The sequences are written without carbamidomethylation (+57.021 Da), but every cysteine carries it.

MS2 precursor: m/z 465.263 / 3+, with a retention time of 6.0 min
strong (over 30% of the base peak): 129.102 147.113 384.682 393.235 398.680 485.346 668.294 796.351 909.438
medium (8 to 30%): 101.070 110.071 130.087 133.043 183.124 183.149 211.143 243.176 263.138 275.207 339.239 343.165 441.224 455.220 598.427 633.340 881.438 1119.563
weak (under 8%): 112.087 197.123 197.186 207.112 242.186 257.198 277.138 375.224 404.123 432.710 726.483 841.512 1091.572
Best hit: RVHCDQLPLKK 99%
Chemical formula: C60H104N20O16S; Theoretical neutral mass: 1392.7660 Da; Matched intensity: 86%; Cleavages seen: 7 of 10; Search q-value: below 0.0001; Protein's organism: Sordaria macrospora; Precursor neutral mass: 1392.767 Da
Marked peaks: imm(Q) (101.070); imm(H) (110.071); imm(R-NH3) (112.087); y1-H2O (129.102); y1-NH3 (130.087); imm(C(cam)) (133.043); y1 (147.113); int. LP-CO (183.149); b3^2+ (197.123); int. LP (211.143); int. LK (242.186); y4^2+ (243.176); y2-H2O (257.198); y2 (275.207); b4^2+ (277.138); int. PLK (339.239); b3-H2O (375.224); b3 (393.235); b6^2+ (398.680); int. CDQ (404.123); b7^2+ (455.220); y4 (485.346); y5 (598.427); b5 (668.294); y6 (726.483); b6 (796.351); y7 (841.512); a7 (881.438); b7 (909.438); a9 (1091.572); b9 (1119.563)

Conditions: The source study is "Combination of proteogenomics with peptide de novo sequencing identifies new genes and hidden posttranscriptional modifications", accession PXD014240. The sample was obtained from Sordaria macrospora. Protein cleavage by trypsin.